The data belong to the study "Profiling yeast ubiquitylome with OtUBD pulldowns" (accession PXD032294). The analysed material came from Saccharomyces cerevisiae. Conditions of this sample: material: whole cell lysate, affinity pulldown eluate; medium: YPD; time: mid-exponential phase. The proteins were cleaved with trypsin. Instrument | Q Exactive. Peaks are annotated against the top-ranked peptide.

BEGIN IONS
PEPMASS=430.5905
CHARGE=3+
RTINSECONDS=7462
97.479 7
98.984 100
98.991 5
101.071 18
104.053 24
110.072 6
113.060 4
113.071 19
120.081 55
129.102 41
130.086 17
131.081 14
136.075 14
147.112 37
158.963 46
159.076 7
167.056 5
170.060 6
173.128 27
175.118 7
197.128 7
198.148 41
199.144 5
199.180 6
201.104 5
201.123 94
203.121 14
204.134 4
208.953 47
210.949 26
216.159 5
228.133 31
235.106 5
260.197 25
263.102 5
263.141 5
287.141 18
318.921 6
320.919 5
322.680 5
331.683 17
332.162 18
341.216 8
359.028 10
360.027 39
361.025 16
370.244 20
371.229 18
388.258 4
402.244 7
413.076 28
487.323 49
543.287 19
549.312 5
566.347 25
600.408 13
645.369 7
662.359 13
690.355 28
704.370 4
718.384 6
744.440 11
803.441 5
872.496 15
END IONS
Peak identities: 147.11 y1 +K | 260.20 y2 +I | 388.26 y3 +Q | 487.32 y4 +V | 600.41 y5 +L | 566.35 y9(2+) | 159.08 b2 +GT | 543.29 b5 +LRD | 690.36 b6 +F | 803.44 b7 +L | 129.10 y1-18 | 130.09 y1-17 | 370.24 y3-18 | 371.23 y3-17 | 263.14 b5-18(2+) | 131.08 a2 | 662.36 a6 | 341.22 internal-LVQ | 101.07 Imm-Q | 120.08 Imm-F
Proposed peptide: GTLRDFLVQIK (prob. 99%)
PTMs: none
Precursor mass error: -0.5 ppm
Intensity explained: 35%
Bonds covered: 7 of 10
Organism: Saccharomyces cerevisiae